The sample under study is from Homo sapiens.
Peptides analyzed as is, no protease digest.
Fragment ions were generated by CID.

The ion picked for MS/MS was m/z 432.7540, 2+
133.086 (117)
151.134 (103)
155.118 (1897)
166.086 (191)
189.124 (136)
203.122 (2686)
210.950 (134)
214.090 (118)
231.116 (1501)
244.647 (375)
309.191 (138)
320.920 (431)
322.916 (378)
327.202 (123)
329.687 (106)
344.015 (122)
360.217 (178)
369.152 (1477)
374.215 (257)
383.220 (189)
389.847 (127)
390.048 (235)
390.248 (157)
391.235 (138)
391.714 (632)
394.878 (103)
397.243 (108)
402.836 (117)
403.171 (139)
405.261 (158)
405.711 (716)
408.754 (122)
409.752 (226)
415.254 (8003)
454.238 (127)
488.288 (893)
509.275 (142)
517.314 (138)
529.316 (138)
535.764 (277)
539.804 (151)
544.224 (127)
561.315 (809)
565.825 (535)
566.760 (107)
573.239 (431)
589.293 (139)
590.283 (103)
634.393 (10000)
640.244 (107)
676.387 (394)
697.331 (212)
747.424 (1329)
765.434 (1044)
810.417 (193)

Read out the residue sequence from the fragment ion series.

In neutral form, the 2+ precursor at m/z 432.7540 has a mass of 863.493 Da.

y series, C-terminal end first, starting from the mass of water plus a proton (19.018):
y2 189.124: +170.106 = a gap that could be A + V, or G + L/I
y ion 634.393: +445.269 = a stretch that the mass alone does not identify
y ion 765.434: +131.041 = M
From the last y ion to the whole peptide (MH+): 99.07 = V

Stepping through the b ions from the N-terminus, beginning from a proton (1.007):
b2 231.116: +230.109 = a gap that could be E + T, or M + V
b ion 529.316: +298.200 = a stretch that the mass alone does not identify
b ion 676.387: +147.071 = F
b ion 747.424: +71.037 = A
Spacing between the final b ion and MH+ minus water: 99.07 = V

These singly charged ions give only part of the sequence: VM[298.200 Da]FAV.

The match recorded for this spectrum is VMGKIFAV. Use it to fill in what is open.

GKI weighs 298.200, for the gap of 298.200.
Calculated mass 863.494 Da; observed 863.493 Da.

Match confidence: secure, 99%
Explained peaks: 189.124 (y2); 203.122 (a2); 231.116 (b2); 309.191 (y6-17^2); 374.215 (b7^2); 383.220 (y7^2); 529.316 (b5); 634.393 (y6); 676.387 (b6); 747.424 (b7); 765.434 (y7)